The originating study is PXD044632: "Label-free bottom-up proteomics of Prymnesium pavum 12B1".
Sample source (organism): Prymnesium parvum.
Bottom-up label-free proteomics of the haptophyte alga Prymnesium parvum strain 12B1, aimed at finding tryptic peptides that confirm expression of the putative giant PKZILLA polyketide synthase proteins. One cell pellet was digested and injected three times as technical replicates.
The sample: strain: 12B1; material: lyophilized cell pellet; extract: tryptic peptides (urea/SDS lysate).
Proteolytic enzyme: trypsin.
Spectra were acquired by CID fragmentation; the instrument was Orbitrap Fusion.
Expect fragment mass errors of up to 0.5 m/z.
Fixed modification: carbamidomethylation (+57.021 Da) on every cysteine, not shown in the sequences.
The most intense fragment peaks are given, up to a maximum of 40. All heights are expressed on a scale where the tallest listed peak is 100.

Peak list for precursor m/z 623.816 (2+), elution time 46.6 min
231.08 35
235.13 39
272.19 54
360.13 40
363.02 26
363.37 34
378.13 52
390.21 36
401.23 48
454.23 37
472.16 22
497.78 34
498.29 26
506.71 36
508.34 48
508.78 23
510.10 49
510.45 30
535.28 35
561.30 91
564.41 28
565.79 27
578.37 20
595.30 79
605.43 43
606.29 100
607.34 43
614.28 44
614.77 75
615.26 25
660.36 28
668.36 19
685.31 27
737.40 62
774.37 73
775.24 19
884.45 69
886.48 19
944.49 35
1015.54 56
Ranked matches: {"YAQFIPHSAGR": "high"}
Chemical formula: C57H83N17O15
Calculated mass: 1245.6255 Da
Intensity explained: 29%
Cleavages seen: 6 of 10
Protein: Small ribosomal subunit protein uS7 domain-containing protein (AB1Y20_010443, A0AB34IPS4)
Residues: 36-46
Organism: Prymnesium parvum
Precursor neutral mass: 1245.617 Da
Annotation: 614.77 is p-H2O++, 884.45 is y8, 737.40 is y7, 1015.54 is b9, 510.10 is b4, 235.13 is b2, 506.71 is y9++, 390.21 is y4, 944.49 is b8, 363.02 is b3